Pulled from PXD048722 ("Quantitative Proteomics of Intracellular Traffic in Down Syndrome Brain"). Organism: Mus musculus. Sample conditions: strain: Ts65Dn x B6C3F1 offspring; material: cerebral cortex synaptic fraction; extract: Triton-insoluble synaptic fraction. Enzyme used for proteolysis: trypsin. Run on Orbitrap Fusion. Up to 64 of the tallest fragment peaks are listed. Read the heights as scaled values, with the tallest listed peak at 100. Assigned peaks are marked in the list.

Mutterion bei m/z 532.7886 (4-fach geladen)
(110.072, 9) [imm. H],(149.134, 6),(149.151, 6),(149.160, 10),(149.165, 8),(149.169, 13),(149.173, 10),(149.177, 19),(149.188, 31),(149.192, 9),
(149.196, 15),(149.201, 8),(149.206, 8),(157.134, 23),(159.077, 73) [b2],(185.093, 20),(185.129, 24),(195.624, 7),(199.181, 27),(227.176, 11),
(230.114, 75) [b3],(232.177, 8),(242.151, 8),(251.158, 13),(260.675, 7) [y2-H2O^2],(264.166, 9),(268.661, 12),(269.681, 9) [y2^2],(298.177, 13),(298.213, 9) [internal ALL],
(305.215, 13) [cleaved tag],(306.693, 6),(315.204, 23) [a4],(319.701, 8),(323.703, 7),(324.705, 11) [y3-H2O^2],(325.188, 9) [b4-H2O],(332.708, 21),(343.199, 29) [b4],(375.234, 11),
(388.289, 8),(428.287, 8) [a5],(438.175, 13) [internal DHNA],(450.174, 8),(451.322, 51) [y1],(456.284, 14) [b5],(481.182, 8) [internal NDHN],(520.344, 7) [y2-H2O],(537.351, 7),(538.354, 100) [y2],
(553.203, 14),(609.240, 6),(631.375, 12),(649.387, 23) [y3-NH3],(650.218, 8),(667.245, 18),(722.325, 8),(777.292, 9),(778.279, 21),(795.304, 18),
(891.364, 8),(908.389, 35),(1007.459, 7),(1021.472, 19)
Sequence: SAALLLQNDHNADVQSK[+304.2071] (prob. 0.90)
Error: +0.4 ppm | Intensity explained: 46% | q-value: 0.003 | Protein match: Ankyrin-2 (Ank2, Q8C8R3) | Neutral mass: 2127.125 Da | Residues the ladder does not order: S1-A2, L6-Q15